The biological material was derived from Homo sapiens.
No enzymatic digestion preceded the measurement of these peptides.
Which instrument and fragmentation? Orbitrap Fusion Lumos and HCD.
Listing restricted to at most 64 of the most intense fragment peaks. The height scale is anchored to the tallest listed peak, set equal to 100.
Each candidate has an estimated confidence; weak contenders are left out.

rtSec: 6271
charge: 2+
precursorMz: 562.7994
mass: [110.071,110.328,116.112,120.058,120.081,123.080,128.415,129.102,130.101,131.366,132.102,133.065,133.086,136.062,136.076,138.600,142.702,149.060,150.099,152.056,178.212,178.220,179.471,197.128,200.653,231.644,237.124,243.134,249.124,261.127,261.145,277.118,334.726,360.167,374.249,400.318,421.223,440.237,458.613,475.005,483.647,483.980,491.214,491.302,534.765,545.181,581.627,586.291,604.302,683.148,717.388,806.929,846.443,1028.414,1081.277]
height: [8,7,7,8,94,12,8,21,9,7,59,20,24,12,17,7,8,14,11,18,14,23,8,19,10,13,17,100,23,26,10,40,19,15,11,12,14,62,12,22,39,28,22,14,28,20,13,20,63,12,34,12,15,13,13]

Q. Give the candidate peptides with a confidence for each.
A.
1. M[Oxidation]LTELLFEL (confidence 99%)

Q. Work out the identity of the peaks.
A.
243.134: y2-H2O+
120.081: immonium F
604.302: b5+
132.102: y1+
717.388: b6+
261.127: b2+
491.214: b4+
586.291: b5-H2O+
197.128: b2-CH4SO+
846.443: b7-H2O+
261.145: y2+

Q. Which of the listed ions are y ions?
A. y1 and y2.

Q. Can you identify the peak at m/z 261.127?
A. m/z 261.127 is due to b2+, that is, the first 2 residues (ML), charge 1+.

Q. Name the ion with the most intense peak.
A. Ion y2-H2O+ is the peak at m/z 243.134: the last 2 residues (EL), charge 1+ after loss of water.

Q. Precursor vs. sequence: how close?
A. Calculation gives m/z 562.7990, hence an error of +0.7 ppm.